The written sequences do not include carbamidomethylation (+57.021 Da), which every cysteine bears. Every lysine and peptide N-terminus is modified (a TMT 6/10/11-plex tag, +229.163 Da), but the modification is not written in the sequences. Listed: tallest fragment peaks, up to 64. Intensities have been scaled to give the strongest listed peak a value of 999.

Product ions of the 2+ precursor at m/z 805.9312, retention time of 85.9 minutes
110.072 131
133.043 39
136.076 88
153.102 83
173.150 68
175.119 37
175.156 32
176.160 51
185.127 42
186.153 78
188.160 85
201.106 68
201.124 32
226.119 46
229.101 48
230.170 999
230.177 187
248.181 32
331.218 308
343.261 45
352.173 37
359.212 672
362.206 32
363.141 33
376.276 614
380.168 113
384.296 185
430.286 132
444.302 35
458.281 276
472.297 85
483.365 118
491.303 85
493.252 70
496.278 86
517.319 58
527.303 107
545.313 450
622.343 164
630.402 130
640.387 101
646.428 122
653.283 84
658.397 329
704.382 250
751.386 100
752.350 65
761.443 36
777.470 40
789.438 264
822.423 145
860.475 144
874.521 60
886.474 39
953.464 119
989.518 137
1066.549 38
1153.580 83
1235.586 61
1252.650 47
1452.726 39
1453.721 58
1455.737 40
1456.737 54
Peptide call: EVSLMAEMDK
Confidence: 99%
Competing matches: none
PTMs: only the fixed ones
Precursor mass error: +1.1 ppm
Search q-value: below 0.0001
Protein match: SPATS2-like protein (SPATS2L, Q9NUQ6)
Position in protein: 268-277
Measured neutral mass: 1609.848 Da
Labelled peaks:
201.124: int. SL
230.170: tag ion
331.218: a(1)
359.212: b(1)
376.276: y(1)
430.286: a(2)
458.281: b(2)
491.303: y(2)
517.319: a(3)
527.303: b(3)-H2O
545.313: b(3)
622.343: y(3)
630.402: a(4)
640.387: b(4)-H2O
658.397: b(4)
751.386: y(4)
761.443: a(5)
789.438: b(5)
822.423: y(5)
860.475: b(6)
953.464: y(6)
989.518: b(7)
1066.549: y(7)
1153.580: y(8)
1235.586: b(9)
1252.650: y(9)

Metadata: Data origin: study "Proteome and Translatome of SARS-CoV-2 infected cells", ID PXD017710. The specimen is from Homo sapiens. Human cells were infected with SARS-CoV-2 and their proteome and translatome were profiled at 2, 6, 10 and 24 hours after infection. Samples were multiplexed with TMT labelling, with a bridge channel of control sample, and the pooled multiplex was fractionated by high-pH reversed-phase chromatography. Sample conditions: run type: fraction series; material: cells; fraction: 3. Proteins were cut into peptides with trypsin. Fragmentation by HCD; spectra measured on Q Exactive HF.